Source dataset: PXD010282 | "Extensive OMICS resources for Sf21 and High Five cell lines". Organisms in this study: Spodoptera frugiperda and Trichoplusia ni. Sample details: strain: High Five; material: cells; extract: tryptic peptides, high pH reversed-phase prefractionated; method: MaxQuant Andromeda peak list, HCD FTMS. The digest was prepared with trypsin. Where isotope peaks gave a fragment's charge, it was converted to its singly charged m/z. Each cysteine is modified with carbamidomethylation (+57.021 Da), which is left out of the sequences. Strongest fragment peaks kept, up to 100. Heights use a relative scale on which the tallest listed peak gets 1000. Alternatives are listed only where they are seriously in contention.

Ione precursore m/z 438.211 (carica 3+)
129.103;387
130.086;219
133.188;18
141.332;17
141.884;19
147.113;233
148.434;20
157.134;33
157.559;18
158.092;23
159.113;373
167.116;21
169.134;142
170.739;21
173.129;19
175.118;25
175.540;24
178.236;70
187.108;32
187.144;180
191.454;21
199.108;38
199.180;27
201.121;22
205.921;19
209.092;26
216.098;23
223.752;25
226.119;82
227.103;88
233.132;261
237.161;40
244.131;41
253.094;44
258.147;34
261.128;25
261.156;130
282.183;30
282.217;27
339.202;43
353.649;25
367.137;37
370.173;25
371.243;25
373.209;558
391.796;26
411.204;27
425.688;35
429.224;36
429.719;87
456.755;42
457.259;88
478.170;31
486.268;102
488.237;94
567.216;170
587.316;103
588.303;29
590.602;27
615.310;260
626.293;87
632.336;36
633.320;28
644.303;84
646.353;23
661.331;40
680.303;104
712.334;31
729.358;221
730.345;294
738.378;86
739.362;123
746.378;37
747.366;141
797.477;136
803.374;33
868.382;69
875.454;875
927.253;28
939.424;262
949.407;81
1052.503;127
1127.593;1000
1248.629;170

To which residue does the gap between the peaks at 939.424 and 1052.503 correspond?
Gap 113.079: leucine or isoleucine (L/I), residue mass 113.084.

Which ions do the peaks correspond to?
y1 +K (147.113), y3 +PE (373.209), y3²⁺ (187.108), y4 +D (488.237), y6²⁺ +NH (370.173), y7 +E (868.382), y8 +A (939.424), y9 +L (1052.503), b2 +M(ox)L (261.128), y1-H2O (129.103), y1-NH3 (130.086), y2-H2O (258.147), y7-H2O²⁺ (425.688), a2 (233.132), internal NHD (367.137)

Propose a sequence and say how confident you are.
M(ox)LLAENHDPEK - firm

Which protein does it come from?
Thioredoxin domain-containing protein 5 homolog (LOC113496860, A0A7E5VUL8, Trichoplusia ni), residues 252 to 262.

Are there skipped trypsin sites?
No site was missed.

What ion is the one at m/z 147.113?
Identity of m/z 147.113: y1 - the last residue (K), charge 1+.

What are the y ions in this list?
y1, y3, y4, y6, y7, y8 and y9.